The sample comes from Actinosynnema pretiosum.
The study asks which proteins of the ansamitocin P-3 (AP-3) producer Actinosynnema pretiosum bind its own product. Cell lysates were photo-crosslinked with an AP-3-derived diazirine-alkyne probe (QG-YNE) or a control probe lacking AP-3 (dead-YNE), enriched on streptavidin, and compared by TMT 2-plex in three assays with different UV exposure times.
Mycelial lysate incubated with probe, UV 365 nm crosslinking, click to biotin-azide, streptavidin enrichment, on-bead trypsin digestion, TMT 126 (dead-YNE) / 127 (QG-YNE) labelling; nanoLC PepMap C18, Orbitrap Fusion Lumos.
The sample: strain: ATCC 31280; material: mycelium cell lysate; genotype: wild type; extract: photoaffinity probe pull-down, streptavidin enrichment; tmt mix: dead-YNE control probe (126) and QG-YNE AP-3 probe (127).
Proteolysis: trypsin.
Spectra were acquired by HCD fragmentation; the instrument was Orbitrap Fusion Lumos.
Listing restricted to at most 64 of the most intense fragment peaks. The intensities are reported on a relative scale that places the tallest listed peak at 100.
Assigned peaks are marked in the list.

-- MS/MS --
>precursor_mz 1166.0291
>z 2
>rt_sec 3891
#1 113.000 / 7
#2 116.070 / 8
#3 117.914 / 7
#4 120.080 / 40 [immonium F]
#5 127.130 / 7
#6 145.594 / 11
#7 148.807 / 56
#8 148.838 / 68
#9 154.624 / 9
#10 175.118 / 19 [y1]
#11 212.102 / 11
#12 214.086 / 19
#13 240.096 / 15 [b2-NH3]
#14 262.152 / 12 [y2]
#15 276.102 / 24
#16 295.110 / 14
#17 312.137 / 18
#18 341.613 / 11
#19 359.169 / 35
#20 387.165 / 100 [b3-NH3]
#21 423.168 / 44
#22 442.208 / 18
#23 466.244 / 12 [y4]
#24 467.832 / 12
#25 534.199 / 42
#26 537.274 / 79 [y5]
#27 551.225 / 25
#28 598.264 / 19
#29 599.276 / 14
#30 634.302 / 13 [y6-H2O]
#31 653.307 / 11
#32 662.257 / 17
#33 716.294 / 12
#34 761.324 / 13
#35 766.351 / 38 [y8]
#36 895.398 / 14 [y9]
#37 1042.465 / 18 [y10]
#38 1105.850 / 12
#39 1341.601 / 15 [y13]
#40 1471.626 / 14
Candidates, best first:
1. QQFMQVVEAEVFEGGDAGFSR 85%
Modifications: none; Organism: Actinosynnema pretiosum; Observed mass: 2330.044 Da; Order taken from the database: Q1-E8, A9-V11, G14-D16, G18-F19